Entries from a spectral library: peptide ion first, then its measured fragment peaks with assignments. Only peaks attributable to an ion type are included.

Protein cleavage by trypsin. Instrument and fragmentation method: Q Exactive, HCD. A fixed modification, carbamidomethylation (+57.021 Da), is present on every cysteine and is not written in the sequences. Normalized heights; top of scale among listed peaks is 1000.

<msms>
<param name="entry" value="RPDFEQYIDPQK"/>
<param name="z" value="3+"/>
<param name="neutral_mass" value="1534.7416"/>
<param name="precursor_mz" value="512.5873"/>
<masses>84.045 84.081 86.097 88.040 101.071 102.055 120.081 129.102 130.086 136.076 147.113 244.129 369.187 372.224 487.253 516.254 600.333 645.298 773.353</masses>
<heights>838 267 958 91 580 217 378 713 154 1000 297 198 229 461 124 226 87 142 80</heights>
<label>"E-H2O immonium" "K-NH3 immonium" "L/I immonium" "D immonium" "Q immonium" "E immonium" "F immonium" "y1-H2O" "y1-NH3" "Y immonium" "y1" "y4 2+" "b3" "y3" "y4" "b4" "y5" "b5" "b6"</label>
</msms>
Estimated confidence: almost certain